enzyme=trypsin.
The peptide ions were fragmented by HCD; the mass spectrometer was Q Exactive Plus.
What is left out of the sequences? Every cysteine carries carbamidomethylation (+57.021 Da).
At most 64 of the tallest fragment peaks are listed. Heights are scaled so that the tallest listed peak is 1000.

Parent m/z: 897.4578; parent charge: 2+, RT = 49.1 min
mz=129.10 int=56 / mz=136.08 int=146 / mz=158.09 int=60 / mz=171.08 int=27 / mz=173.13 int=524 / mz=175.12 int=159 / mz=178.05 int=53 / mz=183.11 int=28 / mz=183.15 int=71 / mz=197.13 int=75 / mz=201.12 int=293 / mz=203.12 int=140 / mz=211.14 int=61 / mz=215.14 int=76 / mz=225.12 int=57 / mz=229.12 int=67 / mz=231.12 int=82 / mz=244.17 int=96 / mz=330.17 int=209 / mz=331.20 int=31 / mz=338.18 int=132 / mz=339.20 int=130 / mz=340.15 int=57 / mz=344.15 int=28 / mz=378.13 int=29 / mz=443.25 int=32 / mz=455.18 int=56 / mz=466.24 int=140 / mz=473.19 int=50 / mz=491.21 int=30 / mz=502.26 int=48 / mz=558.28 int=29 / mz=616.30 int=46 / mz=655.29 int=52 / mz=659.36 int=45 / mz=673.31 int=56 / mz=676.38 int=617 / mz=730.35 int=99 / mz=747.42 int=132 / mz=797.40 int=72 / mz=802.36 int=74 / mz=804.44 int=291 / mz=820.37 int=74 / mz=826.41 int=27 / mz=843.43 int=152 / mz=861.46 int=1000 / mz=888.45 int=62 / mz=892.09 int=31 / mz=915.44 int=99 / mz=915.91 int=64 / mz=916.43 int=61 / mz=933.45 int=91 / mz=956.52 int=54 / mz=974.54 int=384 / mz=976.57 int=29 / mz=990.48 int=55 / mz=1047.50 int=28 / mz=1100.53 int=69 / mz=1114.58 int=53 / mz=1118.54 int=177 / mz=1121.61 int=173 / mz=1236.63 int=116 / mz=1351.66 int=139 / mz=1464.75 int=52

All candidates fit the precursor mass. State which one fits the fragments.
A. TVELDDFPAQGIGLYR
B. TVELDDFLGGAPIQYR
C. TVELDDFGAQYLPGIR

The answer is B, TVELDDFLGGAPIQYR. Matched b and y ions stand at 14 for A, 23 for B and 13 for C.

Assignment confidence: 99%
Marked peaks: 861.46 (y8); 676.38 (y5); 173.13 (a2); 974.54 (y9); 201.12 (b2); 804.44 (y7); 330.17 (b3); 1118.54 (b11); 1121.61 (y10); 175.12 (y1); 136.08 (imm. Y); 466.24 (y3); 1351.66 (y12); 747.42 (y6); 338.18 (y2); 339.20 (internal-PIQ); 1236.63 (y11); 915.44 (b8-H2O); 933.45 (b8); 820.37 (b7); 802.36 (b7-H2O); 797.40 (y14^2); 183.15 (internal-PI-CO); 1100.53 (b11-H2O); 229.12 (internal-VE); 888.45 (p-H2O^2); 211.14 (internal-PI); 158.09 (y1-NH3); 673.31 (b6); 990.48 (b9); 655.29 (b6-H2O); 1464.75 (y13); 473.19 (internal-ELDD); 502.26 (internal-PIQY); 659.36 (y5-NH3); 443.25 (b4); 491.21 (internal-LDDF); 378.13 (internal-DDF); 558.28 (b5); 183.11 (b2-H2O); 344.15 (internal-LDD); 1047.50 (b10)